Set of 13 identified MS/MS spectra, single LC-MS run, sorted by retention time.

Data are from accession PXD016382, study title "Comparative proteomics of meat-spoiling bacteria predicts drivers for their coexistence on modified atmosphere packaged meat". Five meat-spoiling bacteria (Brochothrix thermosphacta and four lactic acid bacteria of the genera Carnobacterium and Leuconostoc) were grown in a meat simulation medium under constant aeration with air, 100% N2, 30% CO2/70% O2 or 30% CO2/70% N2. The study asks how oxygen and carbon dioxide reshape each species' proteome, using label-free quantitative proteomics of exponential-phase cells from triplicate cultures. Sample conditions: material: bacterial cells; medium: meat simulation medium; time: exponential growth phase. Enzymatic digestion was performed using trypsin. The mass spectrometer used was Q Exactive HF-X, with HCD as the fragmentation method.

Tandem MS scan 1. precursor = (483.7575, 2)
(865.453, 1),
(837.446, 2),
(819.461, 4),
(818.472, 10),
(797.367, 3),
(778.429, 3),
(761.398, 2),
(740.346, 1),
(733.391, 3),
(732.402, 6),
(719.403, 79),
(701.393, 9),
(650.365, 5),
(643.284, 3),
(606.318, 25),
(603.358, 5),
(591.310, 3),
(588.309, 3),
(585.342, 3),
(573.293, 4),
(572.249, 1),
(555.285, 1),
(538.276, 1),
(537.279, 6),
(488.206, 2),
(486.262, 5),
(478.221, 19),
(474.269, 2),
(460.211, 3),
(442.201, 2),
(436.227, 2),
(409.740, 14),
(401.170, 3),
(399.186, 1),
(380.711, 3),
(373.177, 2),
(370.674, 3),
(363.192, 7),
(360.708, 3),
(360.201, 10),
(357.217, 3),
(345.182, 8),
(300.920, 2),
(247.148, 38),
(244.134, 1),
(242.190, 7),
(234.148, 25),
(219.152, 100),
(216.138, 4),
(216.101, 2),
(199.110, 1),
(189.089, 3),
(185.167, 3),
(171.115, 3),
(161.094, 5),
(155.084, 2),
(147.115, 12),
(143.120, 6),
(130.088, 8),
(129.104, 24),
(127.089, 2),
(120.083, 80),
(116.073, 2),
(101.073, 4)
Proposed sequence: TSQITSAMK, probability 90%
Peak assignments:
- imm. Q, 101.073
- y1-18, 129.104
- y1-17, 130.088
- y1, 147.115
- a2, 161.094
- b2, 189.089
- y7-18(2+), 380.711
- y4, 436.227
- y5, 537.279
- y6, 650.365
- y7-17, 761.398
- y7, 778.429
- y8, 865.453

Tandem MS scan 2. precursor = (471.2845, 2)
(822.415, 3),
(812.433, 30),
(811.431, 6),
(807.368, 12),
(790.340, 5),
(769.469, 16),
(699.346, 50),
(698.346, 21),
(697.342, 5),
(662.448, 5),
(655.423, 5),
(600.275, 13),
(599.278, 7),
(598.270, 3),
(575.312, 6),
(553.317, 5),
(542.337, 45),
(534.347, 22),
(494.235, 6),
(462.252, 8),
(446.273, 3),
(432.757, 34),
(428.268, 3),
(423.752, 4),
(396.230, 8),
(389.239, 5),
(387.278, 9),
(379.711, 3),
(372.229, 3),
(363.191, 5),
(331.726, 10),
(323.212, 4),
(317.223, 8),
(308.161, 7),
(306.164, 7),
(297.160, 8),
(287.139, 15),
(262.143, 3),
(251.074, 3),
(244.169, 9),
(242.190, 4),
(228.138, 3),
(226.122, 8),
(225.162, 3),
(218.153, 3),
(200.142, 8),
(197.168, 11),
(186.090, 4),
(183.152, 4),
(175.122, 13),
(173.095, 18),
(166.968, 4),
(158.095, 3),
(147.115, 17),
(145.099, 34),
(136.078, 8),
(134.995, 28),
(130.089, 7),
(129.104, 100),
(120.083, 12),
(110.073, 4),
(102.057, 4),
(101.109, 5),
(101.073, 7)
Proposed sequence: TANIPQAVK, probability 90%
Peak assignments:
- imm. Q, 101.073
- imm. K, 101.109
- y1-18, 129.104
- y1-17, 130.089
- a2, 145.099
- y1, 147.115
- b2, 173.095
- b3, 287.139
- int. PQA, 297.160
- y3, 317.223
- int. ANIP, 396.230
- y5, 542.337
- y6, 655.423
- y7, 769.469

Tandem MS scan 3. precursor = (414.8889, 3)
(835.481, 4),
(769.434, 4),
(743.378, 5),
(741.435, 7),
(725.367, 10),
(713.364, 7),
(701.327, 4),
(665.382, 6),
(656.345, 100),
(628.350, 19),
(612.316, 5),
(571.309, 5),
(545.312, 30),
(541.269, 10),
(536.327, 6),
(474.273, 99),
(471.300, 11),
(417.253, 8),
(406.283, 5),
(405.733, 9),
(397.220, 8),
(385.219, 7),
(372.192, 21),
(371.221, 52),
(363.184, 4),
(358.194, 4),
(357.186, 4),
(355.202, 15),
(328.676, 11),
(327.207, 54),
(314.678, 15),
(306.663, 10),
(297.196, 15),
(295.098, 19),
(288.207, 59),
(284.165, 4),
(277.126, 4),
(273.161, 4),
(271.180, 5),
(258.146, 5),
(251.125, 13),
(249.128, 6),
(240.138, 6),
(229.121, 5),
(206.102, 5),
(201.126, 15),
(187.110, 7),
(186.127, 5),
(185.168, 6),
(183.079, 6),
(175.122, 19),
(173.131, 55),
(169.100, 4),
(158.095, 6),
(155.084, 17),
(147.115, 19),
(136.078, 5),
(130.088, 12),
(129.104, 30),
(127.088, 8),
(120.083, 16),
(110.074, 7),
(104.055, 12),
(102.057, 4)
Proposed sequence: MFEAVGHPVQK, probability 90%
Peak assignments:
- imm. M, 104.055
- imm. H, 110.074
- imm. F, 120.083
- y1-17, 130.088
- y1, 147.115
- a2, 251.125
- y2-17, 258.146
- y4, 471.300
- y6, 665.382
- y8, 835.481

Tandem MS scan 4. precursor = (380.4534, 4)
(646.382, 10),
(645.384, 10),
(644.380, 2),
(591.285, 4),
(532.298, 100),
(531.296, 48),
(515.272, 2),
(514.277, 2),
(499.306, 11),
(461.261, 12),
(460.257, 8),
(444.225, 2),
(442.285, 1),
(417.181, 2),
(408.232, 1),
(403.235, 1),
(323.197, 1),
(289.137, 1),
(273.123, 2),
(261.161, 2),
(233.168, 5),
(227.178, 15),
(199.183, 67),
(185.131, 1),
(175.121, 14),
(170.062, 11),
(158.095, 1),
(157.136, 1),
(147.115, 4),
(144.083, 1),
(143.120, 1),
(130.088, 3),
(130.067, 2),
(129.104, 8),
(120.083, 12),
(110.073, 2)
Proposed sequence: FKIDQADGHVFNK, probability 90%
Peak assignments:
- imm. H, 110.073
- imm. F, 120.083
- y1-17, 130.088
- y1, 147.115
- y3, 408.232
- y8(2+), 444.225

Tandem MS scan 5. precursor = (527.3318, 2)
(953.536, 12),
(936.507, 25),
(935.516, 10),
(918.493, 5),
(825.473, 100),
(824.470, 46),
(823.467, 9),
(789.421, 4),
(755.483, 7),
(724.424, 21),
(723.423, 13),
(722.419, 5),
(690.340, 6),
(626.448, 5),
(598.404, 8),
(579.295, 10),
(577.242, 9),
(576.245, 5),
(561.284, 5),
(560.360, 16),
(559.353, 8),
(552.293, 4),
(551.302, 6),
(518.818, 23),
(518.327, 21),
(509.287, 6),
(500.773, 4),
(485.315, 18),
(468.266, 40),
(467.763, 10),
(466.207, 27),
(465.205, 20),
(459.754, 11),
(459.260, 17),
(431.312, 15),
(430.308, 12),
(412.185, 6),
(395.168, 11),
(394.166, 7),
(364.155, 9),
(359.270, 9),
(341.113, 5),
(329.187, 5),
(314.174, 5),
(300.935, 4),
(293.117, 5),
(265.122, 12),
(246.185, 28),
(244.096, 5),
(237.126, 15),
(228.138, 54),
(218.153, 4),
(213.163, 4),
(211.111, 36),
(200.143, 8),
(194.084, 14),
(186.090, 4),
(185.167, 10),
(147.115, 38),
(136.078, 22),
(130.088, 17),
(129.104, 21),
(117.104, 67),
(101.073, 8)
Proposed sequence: QGIELRPIK, probability 90%
Peak assignments:
- y1-17, 130.088
- y1, 147.115
- b2, 186.090
- precursor-18(2+), 518.327
- precursor-17(2+), 518.818
- y6, 755.483

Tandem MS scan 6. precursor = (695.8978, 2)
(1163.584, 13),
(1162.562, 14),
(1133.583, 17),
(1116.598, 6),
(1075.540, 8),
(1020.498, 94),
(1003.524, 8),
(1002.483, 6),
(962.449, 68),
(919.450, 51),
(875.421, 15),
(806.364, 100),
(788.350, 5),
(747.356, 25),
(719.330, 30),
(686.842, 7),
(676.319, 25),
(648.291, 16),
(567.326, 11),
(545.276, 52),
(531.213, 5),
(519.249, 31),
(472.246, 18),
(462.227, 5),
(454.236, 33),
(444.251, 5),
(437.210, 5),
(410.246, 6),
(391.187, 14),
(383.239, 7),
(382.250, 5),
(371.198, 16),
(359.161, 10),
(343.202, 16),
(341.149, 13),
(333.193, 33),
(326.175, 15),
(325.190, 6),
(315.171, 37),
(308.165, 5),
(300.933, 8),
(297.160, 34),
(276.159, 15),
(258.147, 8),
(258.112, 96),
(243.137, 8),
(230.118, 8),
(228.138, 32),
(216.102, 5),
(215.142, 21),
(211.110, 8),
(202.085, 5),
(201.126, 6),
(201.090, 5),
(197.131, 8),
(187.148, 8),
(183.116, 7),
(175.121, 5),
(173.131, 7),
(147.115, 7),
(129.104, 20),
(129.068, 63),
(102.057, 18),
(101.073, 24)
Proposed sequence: KVVNNFTEALQK, probability 90%
Peak assignments:
- y1-18, 129.104
- y1, 147.115
- y2-17, 258.147
- b9, 1003.524
- b10, 1116.598
- y10, 1163.584

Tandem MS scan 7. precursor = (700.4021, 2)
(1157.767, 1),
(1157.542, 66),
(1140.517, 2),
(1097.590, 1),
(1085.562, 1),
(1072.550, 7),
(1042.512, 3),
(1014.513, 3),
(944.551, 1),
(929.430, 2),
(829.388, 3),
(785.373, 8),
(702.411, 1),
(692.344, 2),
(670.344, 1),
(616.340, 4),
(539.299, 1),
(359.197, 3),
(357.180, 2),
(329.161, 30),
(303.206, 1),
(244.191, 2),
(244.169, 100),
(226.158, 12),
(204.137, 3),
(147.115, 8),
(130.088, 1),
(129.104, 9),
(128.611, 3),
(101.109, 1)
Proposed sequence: VGAEVKDGDLLVGK, probability 90%
Peak assignments:
- imm. K, 101.109
- a2, 129.104
- y1-17, 130.088
- y1, 147.115
- y2, 204.137
- y3, 303.206
- b4, 357.180
- y9, 944.551
- b11, 1097.590

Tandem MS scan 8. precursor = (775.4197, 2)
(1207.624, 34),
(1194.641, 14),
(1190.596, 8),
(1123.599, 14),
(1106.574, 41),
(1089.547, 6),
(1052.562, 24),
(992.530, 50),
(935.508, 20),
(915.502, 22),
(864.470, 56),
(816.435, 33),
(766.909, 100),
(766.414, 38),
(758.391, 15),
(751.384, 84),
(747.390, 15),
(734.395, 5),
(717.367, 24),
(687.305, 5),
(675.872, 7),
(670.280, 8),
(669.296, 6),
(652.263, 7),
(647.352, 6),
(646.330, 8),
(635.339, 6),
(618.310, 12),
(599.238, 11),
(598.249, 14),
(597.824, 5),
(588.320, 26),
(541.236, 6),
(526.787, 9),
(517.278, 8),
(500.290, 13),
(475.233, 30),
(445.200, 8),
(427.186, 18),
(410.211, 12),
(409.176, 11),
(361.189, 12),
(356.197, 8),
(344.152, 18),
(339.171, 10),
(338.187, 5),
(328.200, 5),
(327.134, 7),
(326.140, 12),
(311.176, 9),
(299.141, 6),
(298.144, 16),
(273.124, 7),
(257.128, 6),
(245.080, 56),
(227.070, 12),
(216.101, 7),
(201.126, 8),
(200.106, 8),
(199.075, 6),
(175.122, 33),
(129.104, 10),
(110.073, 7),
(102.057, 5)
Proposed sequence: QAGVAAHVVAEINDR, probability 99%
Peak assignments:
- imm. E, 102.057
- imm. H, 110.073
- y1, 175.122
- b2, 200.106
- b3, 257.128
- y2-17, 273.124
- a4, 328.200
- b4-18, 338.187
- b4-17, 339.171
- b4, 356.197
- b5-17, 410.211
- y4, 517.278
- y9(2+), 526.787
- y11(2+), 597.824
- b7-17, 618.310
- b7, 635.339
- y5, 646.330
- y12(2+), 647.352
- y13(2+), 675.872
- y6, 717.367
- b8, 734.395
- precursor-18(2+), 766.414
- precursor-17(2+), 766.909
- y7, 816.435
- y8, 915.502
- y9, 1052.562
- y10-17, 1106.574
- y10, 1123.599
- y11, 1194.641
Probably mixed in: EDVTNGAIYINGER (2+, m/z 775.89): b2 245.080, b3 344.152, y3 361.189, b4 445.200, y4 475.233, y5 588.320, b7 687.305, y6 751.384, y7 864.470, y8 935.508, y9 992.530, y11 1207.624

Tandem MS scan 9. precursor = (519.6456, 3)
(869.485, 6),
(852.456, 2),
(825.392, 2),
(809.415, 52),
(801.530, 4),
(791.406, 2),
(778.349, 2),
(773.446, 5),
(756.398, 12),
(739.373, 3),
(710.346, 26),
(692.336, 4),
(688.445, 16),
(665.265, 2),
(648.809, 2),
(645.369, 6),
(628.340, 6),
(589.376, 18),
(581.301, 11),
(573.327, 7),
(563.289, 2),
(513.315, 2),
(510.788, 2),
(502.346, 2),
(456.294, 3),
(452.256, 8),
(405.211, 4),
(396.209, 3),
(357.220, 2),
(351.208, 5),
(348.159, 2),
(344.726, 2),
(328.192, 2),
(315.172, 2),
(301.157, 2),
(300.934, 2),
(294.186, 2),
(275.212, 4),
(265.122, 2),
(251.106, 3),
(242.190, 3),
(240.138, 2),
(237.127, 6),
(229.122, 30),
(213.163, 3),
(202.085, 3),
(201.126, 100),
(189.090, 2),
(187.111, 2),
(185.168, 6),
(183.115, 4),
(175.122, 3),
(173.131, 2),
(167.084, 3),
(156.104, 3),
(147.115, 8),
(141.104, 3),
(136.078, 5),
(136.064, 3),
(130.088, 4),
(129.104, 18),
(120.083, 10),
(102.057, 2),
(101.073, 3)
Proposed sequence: KLDVGDQLVSNLKK, probability 99%
Peak assignments:
- imm. Q, 101.073
- y1-18, 129.104
- y1-17, 130.088
- y1, 147.115
- b2, 242.190
- y2, 275.212
- y6(2+), 344.726
- b3, 357.220
- y8-18(2+), 456.294
- y4, 502.346
- b5, 513.315
- y5, 589.376
- b6, 628.340
- y6, 688.445
- b7-17, 739.373
- b7, 756.398
- y7, 801.530
- b8-17, 852.456
- b8, 869.485

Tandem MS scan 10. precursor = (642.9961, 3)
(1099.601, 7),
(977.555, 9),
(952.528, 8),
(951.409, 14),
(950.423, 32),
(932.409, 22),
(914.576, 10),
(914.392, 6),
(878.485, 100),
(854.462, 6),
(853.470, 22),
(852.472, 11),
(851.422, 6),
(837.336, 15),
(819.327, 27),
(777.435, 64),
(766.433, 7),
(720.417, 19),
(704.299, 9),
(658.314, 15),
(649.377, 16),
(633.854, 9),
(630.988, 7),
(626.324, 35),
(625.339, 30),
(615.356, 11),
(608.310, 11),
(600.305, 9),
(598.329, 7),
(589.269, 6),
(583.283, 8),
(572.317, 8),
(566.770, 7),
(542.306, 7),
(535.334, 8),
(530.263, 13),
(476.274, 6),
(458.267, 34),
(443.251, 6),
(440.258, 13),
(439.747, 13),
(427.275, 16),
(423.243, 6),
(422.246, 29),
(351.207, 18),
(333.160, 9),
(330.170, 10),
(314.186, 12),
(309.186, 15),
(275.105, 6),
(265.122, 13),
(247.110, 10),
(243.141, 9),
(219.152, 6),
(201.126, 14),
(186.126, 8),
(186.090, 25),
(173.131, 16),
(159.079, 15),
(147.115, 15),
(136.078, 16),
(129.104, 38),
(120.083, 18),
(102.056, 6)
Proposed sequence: EYGKEDDLVTGANIAGFK, probability 99%
Peak assignments:
- a1, 102.056
- imm. F, 120.083
- y1-18, 129.104
- imm. Y, 136.078
- y1, 147.115
- int. TG, 159.079
- int. VT-28, 173.131
- int. AN, 186.090
- int. GK, 186.126
- int. VT, 201.126
- a2, 265.122
- b2-18, 275.105
- y3, 351.207
- y4, 422.246
- y9(2+), 439.747
- y5, 535.334
- b10-18(2+), 566.770
- b5-18, 589.269
- y6, 649.377
- b6-18, 704.299
- y7, 720.417
- y8, 777.435
- b7-18, 819.327
- b7, 837.336
- y9, 878.485
- b8-18, 932.409
- b8, 950.423
- y10, 977.555

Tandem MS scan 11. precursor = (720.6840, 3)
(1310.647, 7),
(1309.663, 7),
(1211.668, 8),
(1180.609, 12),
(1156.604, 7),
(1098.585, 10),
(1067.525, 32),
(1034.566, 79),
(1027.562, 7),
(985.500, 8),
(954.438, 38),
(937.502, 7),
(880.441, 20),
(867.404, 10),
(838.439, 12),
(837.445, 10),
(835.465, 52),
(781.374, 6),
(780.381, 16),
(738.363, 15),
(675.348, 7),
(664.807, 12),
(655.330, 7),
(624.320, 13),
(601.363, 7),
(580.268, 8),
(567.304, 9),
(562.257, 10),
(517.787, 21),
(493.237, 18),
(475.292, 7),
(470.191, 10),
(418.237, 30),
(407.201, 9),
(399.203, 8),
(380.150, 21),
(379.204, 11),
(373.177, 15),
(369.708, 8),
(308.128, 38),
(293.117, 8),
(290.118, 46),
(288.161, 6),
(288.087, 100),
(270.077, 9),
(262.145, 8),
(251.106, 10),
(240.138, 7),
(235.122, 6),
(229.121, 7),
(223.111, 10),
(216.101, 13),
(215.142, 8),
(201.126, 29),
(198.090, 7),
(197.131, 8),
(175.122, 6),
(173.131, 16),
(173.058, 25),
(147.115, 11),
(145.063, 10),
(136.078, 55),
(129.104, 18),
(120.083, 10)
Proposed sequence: DGDISISYEILSENGPAHDK, probability 99%
Peak assignments:
- y1-18, 129.104
- imm. Y, 136.078
- a2, 145.063
- y1, 147.115
- b2, 173.058
- y2, 262.145
- b3-18, 270.077
- b3, 288.087
- int. SIS, 288.161
- int. GDIS, 373.177
- int. SYE, 380.150
- y3, 399.203
- b5-18, 470.191
- int. ISYE, 493.237
- y5, 567.304
- y6, 624.320
- y12(2+), 655.330
- y7, 738.363
- y14(2+), 780.381
- y8, 867.404
- y16(2+), 880.441
- y9, 954.438
- y18-18(2+), 985.500
- y10, 1067.525
- y11, 1180.609
- y12, 1309.663
Probably mixed in: GSYVPVADTISGFK (2+, m/z 720.88): b3 308.128, b4 407.201, y8 838.439, y10 1034.566

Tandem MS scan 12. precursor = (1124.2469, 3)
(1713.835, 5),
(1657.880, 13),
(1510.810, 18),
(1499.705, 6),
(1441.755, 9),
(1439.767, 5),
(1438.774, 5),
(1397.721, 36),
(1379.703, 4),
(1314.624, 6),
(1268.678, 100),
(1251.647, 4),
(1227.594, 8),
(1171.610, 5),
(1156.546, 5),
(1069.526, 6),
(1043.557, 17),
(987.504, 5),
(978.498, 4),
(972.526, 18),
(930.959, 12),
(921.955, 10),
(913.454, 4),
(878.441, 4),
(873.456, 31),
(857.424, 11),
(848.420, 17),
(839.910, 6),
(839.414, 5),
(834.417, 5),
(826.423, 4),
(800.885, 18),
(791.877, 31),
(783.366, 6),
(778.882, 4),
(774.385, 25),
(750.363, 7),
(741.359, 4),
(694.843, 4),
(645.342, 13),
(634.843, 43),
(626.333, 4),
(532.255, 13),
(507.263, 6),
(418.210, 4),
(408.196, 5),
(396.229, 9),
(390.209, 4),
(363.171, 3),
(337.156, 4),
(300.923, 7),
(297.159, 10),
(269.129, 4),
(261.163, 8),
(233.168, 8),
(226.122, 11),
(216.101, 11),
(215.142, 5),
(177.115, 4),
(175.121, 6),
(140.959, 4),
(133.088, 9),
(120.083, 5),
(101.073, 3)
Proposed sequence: SQFGGIVHDQSASGQTLFIEPQAVVELNNER, probability 99%
Peak assignments:
- imm. Q, 101.073
- imm. F, 120.083
- y1, 175.121
- int. TL, 215.142
- b2, 216.101
- int. PQ, 226.122
- int. LF-28, 233.168
- int. LF, 261.163
- int. PQA, 297.159
- b3, 363.171
- int. FIE, 390.209
- int. PQAV, 396.229
- y3, 418.210
- y4, 532.255
- y11-17(2+), 626.333
- y11(2+), 634.843
- y5, 645.342
- b15-18(2+), 741.359
- b15(2+), 750.363
- y6, 774.385
- b16-18(2+), 791.877
- b16(2+), 800.885
- b17-18(2+), 848.420
- b17(2+), 857.424
- y7, 873.456
- b18-18(2+), 921.955
- b18(2+), 930.959
- y8, 972.526
- b19-18(2+), 978.498
- b19(2+), 987.504
- y9, 1043.557
- b10, 1069.526
- b11, 1156.546
- b12, 1227.594
- y11-17, 1251.647
- y11, 1268.678
- b13, 1314.624
- y12-18, 1379.703
- y12, 1397.721
- b15, 1499.705
- y13, 1510.810
- y14, 1657.880
- b17, 1713.835

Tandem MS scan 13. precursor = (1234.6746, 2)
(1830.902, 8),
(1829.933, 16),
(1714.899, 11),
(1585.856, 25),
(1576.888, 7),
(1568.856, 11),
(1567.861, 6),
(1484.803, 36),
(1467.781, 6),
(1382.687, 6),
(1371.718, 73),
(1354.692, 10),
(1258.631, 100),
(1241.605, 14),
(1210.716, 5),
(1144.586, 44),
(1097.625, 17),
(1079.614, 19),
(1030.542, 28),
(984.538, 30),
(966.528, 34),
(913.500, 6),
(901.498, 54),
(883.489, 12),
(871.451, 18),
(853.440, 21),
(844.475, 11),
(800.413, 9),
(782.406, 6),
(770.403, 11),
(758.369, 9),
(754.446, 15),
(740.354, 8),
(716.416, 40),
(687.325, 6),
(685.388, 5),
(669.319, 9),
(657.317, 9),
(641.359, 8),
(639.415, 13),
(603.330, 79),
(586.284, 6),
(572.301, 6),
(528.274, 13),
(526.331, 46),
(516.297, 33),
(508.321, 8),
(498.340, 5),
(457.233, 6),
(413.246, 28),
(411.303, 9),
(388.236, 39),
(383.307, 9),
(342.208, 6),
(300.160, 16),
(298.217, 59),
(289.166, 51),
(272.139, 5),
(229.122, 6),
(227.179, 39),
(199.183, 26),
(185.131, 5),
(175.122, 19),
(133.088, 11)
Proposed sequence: IIALDLDETLLNNEGQLSQVNR, probability 99%
Peak assignments:
- y1, 175.122
- int. IA, 185.131
- a2, 199.183
- b2, 227.179
- int. LD, 229.122
- y2-17, 272.139
- y2, 289.166
- b3, 298.217
- int. ALD, 300.160
- int. LDL, 342.208
- a4, 383.307
- y3, 388.236
- b4, 411.303
- int. IALD, 413.246
- int. LDLD, 457.233
- b5-18, 508.321
- y4, 516.297
- b5, 526.331
- y5, 603.330
- b6, 639.415
- y6, 716.416
- b7, 754.446
- y7, 844.475
- b8, 883.489
- y8, 901.498
- b9-18, 966.528
- b9, 984.538
- y9, 1030.542
- b10-18, 1079.614
- b10, 1097.625
- y10, 1144.586
- b11, 1210.716
- y11-17, 1241.605
- y11, 1258.631
- y12-17, 1354.692
- y12, 1371.718
- y13-17, 1467.781
- y13, 1484.803
- y14, 1585.856
- y15, 1714.899
- y16, 1829.933